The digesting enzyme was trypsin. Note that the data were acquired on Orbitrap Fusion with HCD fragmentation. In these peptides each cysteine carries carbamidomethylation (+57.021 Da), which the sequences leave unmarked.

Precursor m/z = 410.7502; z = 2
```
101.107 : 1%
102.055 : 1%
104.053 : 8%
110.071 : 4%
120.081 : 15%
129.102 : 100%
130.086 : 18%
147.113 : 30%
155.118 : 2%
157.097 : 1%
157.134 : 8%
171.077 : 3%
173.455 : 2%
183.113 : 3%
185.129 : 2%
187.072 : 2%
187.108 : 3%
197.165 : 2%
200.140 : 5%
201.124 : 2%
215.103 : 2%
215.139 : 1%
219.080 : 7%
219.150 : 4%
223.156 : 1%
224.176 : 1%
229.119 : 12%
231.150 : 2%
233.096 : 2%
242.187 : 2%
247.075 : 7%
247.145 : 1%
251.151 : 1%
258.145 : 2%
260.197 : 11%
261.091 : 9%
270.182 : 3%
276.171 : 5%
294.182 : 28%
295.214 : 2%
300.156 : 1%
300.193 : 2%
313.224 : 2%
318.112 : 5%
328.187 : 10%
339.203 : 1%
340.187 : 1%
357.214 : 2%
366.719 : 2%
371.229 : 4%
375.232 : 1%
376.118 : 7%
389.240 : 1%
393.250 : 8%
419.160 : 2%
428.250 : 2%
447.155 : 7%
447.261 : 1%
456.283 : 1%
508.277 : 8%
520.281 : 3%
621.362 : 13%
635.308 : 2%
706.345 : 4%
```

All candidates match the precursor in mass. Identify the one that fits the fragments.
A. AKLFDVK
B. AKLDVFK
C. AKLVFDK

B, that is, AKLDVFK. Ion matches (b and y): 6 for A, 9 for B and 6 for C.

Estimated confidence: 99%
Peak annotations:
| m/z | ion |
|---|---|
| 129.102 | y(1)-H2O |
| 147.113 | y(1) |
| 294.182 | y(2) |
| 130.086 | y(1)-NH3 |
| 120.081 | F immonium |
| 621.362 | y(5) |
| 328.187 | internal LDV |
| 393.250 | y(3) |
| 508.277 | y(4) |
| 200.140 | b(2) |
| 276.171 | y(2)-H2O |
| 183.113 | b(2)-NH3 |
| 295.214 | b(3)-H2O |
| 428.250 | b(4) |
| 313.224 | b(3) |
| 366.719 | y(6)-NH3++ |
| 357.214 | internal KLD |
| 375.232 | y(6)++ |
| 101.107 | K immonium |
| 456.283 | internal KLDV |
Apparently also in the isolation window: IADMEIK [z=2] - b(2) 185.129, y(2) 260.197, b(3) 300.156, y(3) 389.240, y(4) 520.281, y(5) 635.308, y(6) 706.345